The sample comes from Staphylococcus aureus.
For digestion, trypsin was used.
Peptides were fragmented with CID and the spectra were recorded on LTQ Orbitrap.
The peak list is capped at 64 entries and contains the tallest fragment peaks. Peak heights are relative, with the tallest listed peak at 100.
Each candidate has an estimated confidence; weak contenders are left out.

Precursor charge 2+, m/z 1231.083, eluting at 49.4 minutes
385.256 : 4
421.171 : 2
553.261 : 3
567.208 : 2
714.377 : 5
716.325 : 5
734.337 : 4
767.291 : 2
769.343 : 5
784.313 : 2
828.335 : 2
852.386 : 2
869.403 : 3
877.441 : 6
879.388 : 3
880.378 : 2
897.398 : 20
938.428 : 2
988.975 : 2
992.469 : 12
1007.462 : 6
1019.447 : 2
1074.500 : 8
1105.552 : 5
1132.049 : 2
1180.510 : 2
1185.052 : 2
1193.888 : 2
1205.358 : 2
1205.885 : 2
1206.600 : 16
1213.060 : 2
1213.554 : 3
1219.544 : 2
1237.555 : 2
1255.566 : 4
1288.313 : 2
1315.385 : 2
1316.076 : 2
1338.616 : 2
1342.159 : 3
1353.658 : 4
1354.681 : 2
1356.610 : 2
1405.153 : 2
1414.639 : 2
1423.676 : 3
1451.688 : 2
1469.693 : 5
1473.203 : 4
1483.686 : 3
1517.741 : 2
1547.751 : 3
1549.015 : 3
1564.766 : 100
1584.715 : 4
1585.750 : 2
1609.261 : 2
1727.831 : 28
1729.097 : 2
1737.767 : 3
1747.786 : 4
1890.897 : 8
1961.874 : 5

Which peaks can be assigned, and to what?
y(3) = 385.256, y(6) = 714.377, y(7) = 877.441, y(8) = 992.469, y(9) = 1105.552, y(10) = 1206.600, y(11) = 1353.658, y(13) = 1564.766, y(14) = 1727.831, y(15) = 1890.897, y(17)++ = 1074.500, b(6) = 734.337, b(7) = 897.398, b(10) = 1255.566, b(11) = 1356.610, b(12) = 1469.693, b(13) = 1584.715, b(14) = 1747.786, b(16) = 1961.874, y(13)-NH3 = 1547.751, b(5)-H2O = 553.261, b(6)-H2O = 716.325, b(7)-H2O = 879.388, b(7)-NH3 = 880.378, b(10)-H2O = 1237.555, b(12)-H2O = 1451.688, a(7) = 869.403, QEY internal = 421.171

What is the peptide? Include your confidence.
1. EAIQEYYPNFTLDYDVDPIR | 0.99

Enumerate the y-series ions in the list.
y3, y6, y7, y8, y9, y10, y11, y13, y14, y15 and y17.

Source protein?
Uncharacterized epimerase/dehydratase SAV0553 (SAV0553, Q99W56), residues 253 to 272.

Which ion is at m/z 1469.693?
The signal at m/z 1469.693 is annotated b(12): the first 12 residues (EAIQEYYPNFTL), charge 1+.